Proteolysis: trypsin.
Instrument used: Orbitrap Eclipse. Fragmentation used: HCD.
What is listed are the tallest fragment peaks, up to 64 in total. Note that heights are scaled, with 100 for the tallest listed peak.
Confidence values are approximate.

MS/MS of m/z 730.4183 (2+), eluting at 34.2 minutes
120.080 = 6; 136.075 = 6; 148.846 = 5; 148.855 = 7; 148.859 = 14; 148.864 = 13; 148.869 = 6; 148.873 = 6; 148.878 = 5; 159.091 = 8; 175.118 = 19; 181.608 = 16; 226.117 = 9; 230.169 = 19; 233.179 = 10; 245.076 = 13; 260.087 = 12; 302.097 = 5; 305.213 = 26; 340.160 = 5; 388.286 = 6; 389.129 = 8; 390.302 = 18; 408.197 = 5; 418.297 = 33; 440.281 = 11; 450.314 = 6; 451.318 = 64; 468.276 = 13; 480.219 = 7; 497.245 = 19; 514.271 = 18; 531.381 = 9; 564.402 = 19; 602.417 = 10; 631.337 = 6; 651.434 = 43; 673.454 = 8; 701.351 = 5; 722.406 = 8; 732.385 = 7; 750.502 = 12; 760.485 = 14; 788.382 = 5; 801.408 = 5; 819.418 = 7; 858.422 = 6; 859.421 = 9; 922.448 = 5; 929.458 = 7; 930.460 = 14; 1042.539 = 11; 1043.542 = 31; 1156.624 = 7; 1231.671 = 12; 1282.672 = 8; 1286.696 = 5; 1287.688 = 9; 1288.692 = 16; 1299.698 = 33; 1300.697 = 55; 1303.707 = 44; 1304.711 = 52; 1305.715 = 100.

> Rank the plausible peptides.
[TMTpro]-ILAASWPQNR
Assignment confidence: 0.99
Other possibilities: none

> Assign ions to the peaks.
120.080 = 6 ?; 136.075 = 6 ?; 148.846 = 5 ?; 148.855 = 7 ?; 148.859 = 14 ?; 148.864 = 13 ?; 148.869 = 6 ?; 148.873 = 6 ?; 148.878 = 5 ?; 159.091 = 8 immonium W; 175.118 = 19 y1; 181.608 = 16 ?; 226.117 = 9 ?; 230.169 = 19 ?; 233.179 = 10 ?; 245.076 = 13 ?; 260.087 = 12 ?; 302.097 = 5 ?; 305.213 = 26 intact tag; 340.160 = 5 ?; 388.286 = 6 ?; 389.129 = 8 ?; 390.302 = 18 a1; 408.197 = 5 ?; 418.297 = 33 b1; 440.281 = 11 ?; 450.314 = 6 ?; 451.318 = 64 ?; 468.276 = 13 ?; 480.219 = 7 ?; 497.245 = 19 y4-NH3; 514.271 = 18 y4; 531.381 = 9 b2; 564.402 = 19 ?; 602.417 = 10 b3; 631.337 = 6 ?; 651.434 = 43 ?; 673.454 = 8 b4; 701.351 = 5 ?; 722.406 = 8 ?; 732.385 = 7 ?; 750.502 = 12 ?; 760.485 = 14 b5; 788.382 = 5 ?; 801.408 = 5 ?; 819.418 = 7 ?; 858.422 = 6 y7; 859.421 = 9 ?; 922.448 = 5 ?; 929.458 = 7 y8; 930.460 = 14 ?; 1042.539 = 11 y9; 1043.542 = 31 ?; 1156.624 = 7 ?; 1231.671 = 12 ?; 1282.672 = 8 ?; 1286.696 = 5 ?; 1287.688 = 9 ?; 1288.692 = 16 ?; 1299.698 = 33 ?; 1300.697 = 55 ?; 1303.707 = 44 ?; 1304.711 = 52 ?; 1305.715 = 100 ?.

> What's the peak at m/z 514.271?
The signal at m/z 514.271 is annotated y4: the last 4 residues (PQNR), charge 1+.

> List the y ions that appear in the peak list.
y1, y4, y7, y8 and y9.

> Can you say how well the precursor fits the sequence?
Since the calculated m/z is 730.4207, the error works out to -3.2 ppm.

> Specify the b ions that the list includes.
b1, b2, b3, b4 and b5.